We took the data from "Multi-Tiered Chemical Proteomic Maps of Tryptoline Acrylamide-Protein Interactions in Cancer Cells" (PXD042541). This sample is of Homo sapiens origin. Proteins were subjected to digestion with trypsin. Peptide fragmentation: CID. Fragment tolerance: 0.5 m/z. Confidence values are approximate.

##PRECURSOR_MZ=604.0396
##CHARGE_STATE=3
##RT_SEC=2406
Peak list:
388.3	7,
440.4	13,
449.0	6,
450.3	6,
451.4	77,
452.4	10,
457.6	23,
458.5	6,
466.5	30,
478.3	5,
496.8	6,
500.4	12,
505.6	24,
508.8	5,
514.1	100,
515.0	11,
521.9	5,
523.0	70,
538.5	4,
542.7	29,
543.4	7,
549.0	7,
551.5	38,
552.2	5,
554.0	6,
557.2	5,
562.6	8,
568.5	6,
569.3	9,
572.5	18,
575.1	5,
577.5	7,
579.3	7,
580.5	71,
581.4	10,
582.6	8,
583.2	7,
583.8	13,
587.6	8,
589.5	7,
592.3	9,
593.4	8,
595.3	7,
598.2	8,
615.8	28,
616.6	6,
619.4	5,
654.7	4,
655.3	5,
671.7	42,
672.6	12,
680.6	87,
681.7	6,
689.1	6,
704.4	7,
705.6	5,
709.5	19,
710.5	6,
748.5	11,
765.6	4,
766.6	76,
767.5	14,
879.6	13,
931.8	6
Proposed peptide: K(+304.21)ATVNLLGEEK(+304.21) [75%] / (+304.21)-KATVNLLGEEK(+304.21) [20%]
Organism: Homo sapiens
Assignments, taking the likeliest candidate:
y5++ 440.4
y1 451.4
y1 isotope 452.4
b6-H2O++ 457.6
b6++ 466.5
b7-H2O++ 514.1
b7++ 523.0
b8-H2O++ 542.7
b8++ 551.5
y7++ 554.0
a3 577.5
y2 580.5
y2 isotope 581.4
precursor-H2O+++ 598.2
b9++ 615.8
b10-H2O++ 671.7
b10++ 680.6
y3 709.5
y3 isotope 710.5
y4-H2O 748.5
y4 766.6
y4 isotope 767.5
y5 879.6
b6 931.8